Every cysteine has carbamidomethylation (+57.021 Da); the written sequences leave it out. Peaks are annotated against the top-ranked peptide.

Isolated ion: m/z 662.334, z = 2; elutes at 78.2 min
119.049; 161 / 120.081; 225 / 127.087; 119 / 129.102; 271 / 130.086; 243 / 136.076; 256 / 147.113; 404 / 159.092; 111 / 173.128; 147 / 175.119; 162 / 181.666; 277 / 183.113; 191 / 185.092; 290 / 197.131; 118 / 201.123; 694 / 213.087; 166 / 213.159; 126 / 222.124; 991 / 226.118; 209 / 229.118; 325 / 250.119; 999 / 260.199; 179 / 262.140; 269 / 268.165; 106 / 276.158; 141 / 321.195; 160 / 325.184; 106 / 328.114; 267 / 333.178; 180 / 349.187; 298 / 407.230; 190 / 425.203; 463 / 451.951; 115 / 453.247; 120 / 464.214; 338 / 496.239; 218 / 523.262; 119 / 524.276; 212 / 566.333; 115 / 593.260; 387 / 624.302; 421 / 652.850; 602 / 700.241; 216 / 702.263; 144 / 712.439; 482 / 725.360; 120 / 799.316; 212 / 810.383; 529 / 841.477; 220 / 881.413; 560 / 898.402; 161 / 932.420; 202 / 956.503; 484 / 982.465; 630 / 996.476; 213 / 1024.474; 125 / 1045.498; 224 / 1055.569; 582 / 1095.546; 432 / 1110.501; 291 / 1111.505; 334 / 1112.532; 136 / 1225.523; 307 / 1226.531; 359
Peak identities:
mz,ion
147.113,y1
276.158,y2
333.178,y3
496.239,y4
624.302,y6
810.383,y7
881.413,y8
982.465,y9
1095.546,y10
229.118,b2
129.102,y1-H2O
130.086,y1-NH3
201.123,a2
136.076,immonium Y
159.092,immonium W
Best hit: EVLTAWGAYGEK
Chance of being right: 99%
Molecular formula: C61H90N14O19 | Matched intensity: 29% | Backbone bonds with an ion: 9 of 11 | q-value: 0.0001

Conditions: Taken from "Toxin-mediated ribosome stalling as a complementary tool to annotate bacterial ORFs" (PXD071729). This one is from Mycobacterium tuberculosis H37Rv. Digestion: trypsin. Source instrument: Orbitrap Eclipse.